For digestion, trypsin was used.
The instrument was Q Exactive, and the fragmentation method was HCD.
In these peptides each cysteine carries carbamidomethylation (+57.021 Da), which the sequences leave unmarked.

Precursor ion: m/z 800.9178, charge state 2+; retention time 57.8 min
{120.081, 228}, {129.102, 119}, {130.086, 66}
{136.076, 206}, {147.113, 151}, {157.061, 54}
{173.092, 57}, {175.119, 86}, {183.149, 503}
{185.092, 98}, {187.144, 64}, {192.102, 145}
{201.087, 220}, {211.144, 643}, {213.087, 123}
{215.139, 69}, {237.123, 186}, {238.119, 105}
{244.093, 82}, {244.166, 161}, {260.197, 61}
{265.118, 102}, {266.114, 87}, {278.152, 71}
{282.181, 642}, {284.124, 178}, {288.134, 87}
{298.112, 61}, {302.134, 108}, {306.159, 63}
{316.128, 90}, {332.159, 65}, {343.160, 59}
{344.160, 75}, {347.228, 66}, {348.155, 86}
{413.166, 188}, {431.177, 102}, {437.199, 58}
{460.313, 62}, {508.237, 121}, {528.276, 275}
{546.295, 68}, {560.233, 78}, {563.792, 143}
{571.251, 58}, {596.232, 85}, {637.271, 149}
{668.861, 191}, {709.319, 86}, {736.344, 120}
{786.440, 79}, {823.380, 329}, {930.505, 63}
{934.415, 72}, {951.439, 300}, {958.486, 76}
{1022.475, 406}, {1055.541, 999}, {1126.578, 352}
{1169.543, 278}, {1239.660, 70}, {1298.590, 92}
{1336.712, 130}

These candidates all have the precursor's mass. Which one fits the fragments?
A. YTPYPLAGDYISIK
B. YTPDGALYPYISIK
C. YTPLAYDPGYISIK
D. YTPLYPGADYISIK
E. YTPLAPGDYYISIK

The answer is E. Matches among the b and y ions: 8 for A, 8 for B, 13 for C, 10 for D and 15 for E.

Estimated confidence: high
Explained peaks: 129.10 (y_1-H2O+), 130.09 (y_1-NH3+), 136.08 (Y immonium), 147.11 (y_1+), 237.12 (a_2+), 260.20 (y_2+), 265.12 (b_2+), 282.18 (PLA internal), 344.16 (b_3-H2O+), 347.23 (y_3+), 460.31 (y_4+), 528.28 (y_9++), 546.30 (b_5+), 563.79 (y_10++), 596.23 (PGDYY internal), 668.86 (y_12++), 709.32 (PGDYYI internal), 786.44 (y_6+), 958.49 (y_8+), 1055.54 (y_9+), 1126.58 (y_10+), 1239.66 (y_11+), 1336.71 (y_12+)